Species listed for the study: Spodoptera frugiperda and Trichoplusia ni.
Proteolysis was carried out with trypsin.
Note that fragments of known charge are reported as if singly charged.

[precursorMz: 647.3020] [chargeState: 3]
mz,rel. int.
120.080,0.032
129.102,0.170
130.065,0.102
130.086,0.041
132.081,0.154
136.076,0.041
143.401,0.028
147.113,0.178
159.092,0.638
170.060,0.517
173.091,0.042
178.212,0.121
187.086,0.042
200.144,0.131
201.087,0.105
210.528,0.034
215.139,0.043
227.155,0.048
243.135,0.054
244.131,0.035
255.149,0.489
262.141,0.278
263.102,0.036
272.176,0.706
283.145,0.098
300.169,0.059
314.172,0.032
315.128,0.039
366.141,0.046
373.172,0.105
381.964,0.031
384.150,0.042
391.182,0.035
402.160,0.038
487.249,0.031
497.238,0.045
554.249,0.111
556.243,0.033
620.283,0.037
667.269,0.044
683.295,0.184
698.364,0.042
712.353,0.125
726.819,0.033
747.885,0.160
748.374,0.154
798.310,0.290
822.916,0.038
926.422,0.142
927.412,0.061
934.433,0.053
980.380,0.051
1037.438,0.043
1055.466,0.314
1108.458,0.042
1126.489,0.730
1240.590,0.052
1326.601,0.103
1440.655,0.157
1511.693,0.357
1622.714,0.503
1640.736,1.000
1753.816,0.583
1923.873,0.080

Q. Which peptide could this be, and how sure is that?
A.
1) WLEANSLAEKDEYEDK (prob. 0.99)

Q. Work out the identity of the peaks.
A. 129.102 is y1-H2O | 130.086 is y1-NH3 | 136.076 is Imm-Y | 147.113 is y1 | 159.092 is Imm-W | 173.091 is int. EA-CO | 187.086 is y3-H2O++ | 201.087 is int. EA | 215.139 is int. LE-CO | 243.135 is int. LE | 244.131 is y2-H2O | 262.141 is y2 | 272.176 is a2 | 300.169 is b2 | 314.172 is int. LEA | 373.172 is y3-H2O | 391.182 is y3 | 402.160 is int. EANS | 554.249 is y4 | 620.283 is y10++ | 683.295 is y5 | 798.310 is y6 | 926.422 is y7 | 1037.438 is y8-H2O | 1055.466 is y8 | 1108.458 is y9-H2O | 1126.489 is y9 | 1240.590 is b11-NH3 | 1326.601 is y11 | 1440.655 is y12 | 1511.693 is y13 | 1622.714 is y14-H2O | 1640.736 is y14 | 1753.816 is y15

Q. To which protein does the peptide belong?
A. Major heat shock 70 kDa protein Ab-like (LOC113503195, A0A7E5WJ97, Trichoplusia ni), residues 576 to 591.

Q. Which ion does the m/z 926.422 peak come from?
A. m/z 926.422 is y7: the last 7 residues (KDEYEDK), charge 1+.